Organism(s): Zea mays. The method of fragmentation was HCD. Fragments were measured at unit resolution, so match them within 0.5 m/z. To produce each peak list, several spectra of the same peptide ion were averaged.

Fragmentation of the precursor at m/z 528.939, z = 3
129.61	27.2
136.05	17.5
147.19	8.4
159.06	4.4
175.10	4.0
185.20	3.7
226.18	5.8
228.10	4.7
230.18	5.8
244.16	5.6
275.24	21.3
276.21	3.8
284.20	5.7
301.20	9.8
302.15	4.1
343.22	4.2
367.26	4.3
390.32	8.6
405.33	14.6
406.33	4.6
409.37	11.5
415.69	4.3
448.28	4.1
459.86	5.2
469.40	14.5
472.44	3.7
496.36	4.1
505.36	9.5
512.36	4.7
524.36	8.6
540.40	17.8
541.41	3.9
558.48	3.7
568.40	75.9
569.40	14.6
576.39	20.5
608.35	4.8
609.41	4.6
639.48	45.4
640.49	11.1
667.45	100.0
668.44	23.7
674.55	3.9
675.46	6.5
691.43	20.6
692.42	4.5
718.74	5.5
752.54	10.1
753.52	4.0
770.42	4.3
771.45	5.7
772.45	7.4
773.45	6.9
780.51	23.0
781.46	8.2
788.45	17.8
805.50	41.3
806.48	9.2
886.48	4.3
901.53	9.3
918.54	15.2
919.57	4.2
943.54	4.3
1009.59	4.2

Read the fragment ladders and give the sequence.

The precursor ion (m/z 528.939, charge 3+) has a neutral mass of 1583.795 Da.

y series (read from the C-terminus; start 19.018, water plus a proton):
y1 147.19: +128.17 = K/Q
y2 275.24: +128.05 = K/Q
y3 390.32: +115.08 = D
y4 505.36: +115.04 = D
y5 576.39: +71.03 = A
y6 691.43: +115.04 = D
y7 805.50: +114.07 = N
y8 918.54: +113.04 = L/I
End of the y ladder to MH+: 666.26 = residues not identified by this step

b ions read from the N-terminal end; the starting point is a proton (1.007):
b 405.33: +404.32 = residues not identified by this step
b 568.40: +163.07 = Y
b 667.45: +99.05 = V
b 780.51: +113.06 = L/I
b 1009.59: +229.08 = a gap that fits D + N, or K/Q + T (order open)

Result: [404.32 Da]YVLNDADD(K/Q)(K/Q), incomplete where a mass is shown. Leu and Ile weigh the same, so both are written L.

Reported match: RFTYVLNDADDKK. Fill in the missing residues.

Gap 404.32 -> RFT (404.217)
The peptide's calculated mass is 1583.794 Da.

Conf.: secure
What each peak is: y1 (147.19), y2 (275.24), y3 (390.32), y4 (505.36), y5 (576.39), y6 (691.43), y7 (805.50), y8 (918.54), y8 2+ (459.86), b3 (405.33), b4 (568.40), b5 (667.45), b6 (780.51), b8 (1009.59), y7-NH3 (788.45), y8-NH3 (901.53), b8-H2O 2+ (496.36), a4 (540.40), a5 (639.48), imm Y (136.05), b3 isotope (406.33), b4 isotope (569.40), b5 isotope (668.44), y6 isotope (692.42), b6 isotope (781.46), y7 isotope (806.48), y8 isotope (919.57)